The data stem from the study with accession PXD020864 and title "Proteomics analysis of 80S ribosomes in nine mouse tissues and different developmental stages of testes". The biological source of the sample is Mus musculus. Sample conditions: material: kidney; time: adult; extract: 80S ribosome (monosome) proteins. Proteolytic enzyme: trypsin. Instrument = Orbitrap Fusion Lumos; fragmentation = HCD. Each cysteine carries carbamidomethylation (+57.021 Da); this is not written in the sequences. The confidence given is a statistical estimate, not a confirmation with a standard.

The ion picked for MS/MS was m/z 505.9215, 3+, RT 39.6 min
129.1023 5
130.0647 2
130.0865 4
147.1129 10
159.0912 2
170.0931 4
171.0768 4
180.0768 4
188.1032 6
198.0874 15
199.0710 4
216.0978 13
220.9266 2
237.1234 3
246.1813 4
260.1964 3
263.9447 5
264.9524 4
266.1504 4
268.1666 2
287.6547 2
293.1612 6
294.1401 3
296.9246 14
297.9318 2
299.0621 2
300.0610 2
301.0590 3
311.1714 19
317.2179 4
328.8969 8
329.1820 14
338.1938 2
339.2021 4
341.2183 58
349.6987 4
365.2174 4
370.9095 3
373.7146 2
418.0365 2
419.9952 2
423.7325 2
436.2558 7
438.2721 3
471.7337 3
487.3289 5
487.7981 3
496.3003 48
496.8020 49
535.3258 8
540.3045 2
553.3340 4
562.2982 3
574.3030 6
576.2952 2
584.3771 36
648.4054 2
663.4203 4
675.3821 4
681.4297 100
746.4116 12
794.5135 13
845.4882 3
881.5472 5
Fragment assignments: 147.1129 is y1 +K | 574.3030 is y5 | 287.6547 is y5^2 | 540.3045 is b4 | 471.7337 is b7^2 +WTD | 129.1023 is y1-H2O | 130.0865 is y1-NH3 | 329.1820 is y3-NH3 | 159.0912 is imm W
What it could be:
1) HRVFWTDPMQAK | 0.90
Elemental formula: C69H102N20O17S
Theoretical neutral mass: 1514.7453 Da
Precursor error: -1.7 ppm
Share of listed intensity explained: 8%
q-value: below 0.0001
Organism: Mus musculus
Probably mixed in: QSLPPGLAVK/2 at m/z 505.31, with 216.0978 is b2 | 246.1813 is y2 | 317.2179 is y3 | 584.3771 is y6 | 681.4297 is y7 | 794.5135 is y8 | 881.5472 is y9